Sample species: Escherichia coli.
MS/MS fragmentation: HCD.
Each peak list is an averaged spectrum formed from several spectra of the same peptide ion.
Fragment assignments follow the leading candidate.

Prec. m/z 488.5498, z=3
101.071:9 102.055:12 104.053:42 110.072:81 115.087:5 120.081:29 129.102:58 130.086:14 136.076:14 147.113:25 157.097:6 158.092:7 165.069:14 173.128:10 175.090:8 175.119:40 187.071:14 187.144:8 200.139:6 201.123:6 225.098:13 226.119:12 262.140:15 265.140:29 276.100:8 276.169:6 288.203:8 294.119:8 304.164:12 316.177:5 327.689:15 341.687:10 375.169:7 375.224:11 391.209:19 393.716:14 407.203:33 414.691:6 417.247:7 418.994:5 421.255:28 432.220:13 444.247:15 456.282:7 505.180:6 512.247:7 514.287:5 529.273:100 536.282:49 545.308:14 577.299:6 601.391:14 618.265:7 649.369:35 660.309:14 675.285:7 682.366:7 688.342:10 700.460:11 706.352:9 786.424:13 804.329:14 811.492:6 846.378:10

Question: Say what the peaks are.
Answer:
immonium Q 101.071
immonium E 102.055
immonium M 104.053
immonium H 110.072
y1-NH3 158.092
y1 175.119
GE internal 187.071
b2 225.098
PQ internal 226.119
y4^2 265.140
b3-H3PO4 294.119
y2 304.164
b4-H3PO4 407.203
y7-H2O^2 414.691
y3 432.220
b4 505.180
y4-NH3 512.247
y4 529.273
b5 618.265
y5 660.309
b6 675.285
b7-H3PO4 706.352
b7 804.329
y7 846.378

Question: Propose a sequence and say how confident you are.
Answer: HSS[Phospho]LLGEMPQER [0.90] or HS[Phospho]SLLGEMPQER [0.10]
The doubt is over which residue is modified.

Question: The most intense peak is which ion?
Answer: m/z 529.273 corresponds to y4, i.e. the last 4 residues (PQER), charge 1+.

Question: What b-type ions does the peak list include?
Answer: b2, b4, b5, b6 and b7.

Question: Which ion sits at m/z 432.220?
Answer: The signal at m/z 432.220 corresponds to y3, namely the last 3 residues (QER), charge 1+.